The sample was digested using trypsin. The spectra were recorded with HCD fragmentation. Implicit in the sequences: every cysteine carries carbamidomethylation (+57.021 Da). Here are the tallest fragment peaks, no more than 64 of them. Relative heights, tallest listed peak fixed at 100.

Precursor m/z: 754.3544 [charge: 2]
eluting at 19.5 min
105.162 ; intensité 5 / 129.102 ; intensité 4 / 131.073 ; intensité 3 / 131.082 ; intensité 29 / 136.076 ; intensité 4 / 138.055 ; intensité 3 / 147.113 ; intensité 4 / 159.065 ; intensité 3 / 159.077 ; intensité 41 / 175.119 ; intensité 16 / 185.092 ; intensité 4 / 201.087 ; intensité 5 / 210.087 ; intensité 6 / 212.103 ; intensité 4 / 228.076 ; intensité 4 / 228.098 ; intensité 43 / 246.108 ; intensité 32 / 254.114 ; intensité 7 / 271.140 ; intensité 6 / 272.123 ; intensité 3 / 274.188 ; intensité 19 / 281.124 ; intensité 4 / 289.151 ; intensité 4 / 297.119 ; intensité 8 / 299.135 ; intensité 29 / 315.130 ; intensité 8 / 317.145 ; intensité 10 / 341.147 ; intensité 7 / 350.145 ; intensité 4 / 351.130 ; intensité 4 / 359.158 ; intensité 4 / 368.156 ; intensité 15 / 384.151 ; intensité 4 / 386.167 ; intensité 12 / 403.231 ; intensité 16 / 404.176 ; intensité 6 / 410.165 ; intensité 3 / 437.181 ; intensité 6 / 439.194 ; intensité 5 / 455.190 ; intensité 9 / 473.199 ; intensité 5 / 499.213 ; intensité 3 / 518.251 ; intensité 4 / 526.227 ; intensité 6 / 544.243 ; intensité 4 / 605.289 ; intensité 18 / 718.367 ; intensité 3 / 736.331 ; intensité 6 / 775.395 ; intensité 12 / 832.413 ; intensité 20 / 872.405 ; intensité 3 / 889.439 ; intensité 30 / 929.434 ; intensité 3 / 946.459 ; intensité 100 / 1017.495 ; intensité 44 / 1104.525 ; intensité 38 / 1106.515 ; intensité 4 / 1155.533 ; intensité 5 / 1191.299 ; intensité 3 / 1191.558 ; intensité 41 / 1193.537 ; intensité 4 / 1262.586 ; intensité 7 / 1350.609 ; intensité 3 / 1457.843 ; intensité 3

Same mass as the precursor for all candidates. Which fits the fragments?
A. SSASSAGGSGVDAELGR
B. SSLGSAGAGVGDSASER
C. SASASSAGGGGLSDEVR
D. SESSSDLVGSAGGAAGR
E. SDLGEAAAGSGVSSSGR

C = SASASSAGGGGLSDEVR. Match counts for b and y ions: 4 for A, 1 for B, 18 for C, 1 for D and 1 for E.

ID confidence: firm, 99%
Explained peaks:
ion	m/z
a2	131.082
b2	159.077
y1	175.119
b3-H2O	228.098
b3	246.108
y2	274.188
a4	289.151
b4-H2O	299.135
b4	317.145
b5-H2O	386.167
y3	403.231
b5	404.176
b6-H2O	473.199
y4	518.251
b7-H2O	544.243
y5	605.289
y6	718.367
y7	775.395
y8	832.413
y9-NH3	872.405
y9	889.439
y10-NH3	929.434
y10	946.459
y11	1017.495
y12	1104.525
y13	1191.558
y14	1262.586